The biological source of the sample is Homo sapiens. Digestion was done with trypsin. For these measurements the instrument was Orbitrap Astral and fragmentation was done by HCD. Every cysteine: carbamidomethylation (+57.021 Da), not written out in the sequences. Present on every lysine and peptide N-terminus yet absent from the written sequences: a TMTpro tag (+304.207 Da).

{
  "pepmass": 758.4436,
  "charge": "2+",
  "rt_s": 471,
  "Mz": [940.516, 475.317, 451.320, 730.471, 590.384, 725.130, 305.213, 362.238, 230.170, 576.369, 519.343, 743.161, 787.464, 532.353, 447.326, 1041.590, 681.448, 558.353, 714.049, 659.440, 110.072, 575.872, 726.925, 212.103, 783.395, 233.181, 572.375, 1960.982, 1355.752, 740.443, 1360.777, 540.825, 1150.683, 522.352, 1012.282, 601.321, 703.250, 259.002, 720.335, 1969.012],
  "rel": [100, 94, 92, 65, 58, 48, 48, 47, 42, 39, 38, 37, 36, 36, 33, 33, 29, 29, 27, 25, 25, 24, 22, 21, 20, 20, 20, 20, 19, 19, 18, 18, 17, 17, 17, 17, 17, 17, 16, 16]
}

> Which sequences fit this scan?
{"GITPNFMK": 0.99}

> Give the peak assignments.
451.320 y1; 940.516 y5; 1041.590 y6; 362.238 b1; 475.317 b2; 576.369 b3; 787.464 b5; 558.353 b3-H2O; 447.326 a2; 305.213 intact tag

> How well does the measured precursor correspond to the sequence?
theoretical_mz=758.4461; error=-3.3 ppm.

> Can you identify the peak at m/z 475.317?
m/z 475.317: b2, the first 2 residues (GI), charge 1+.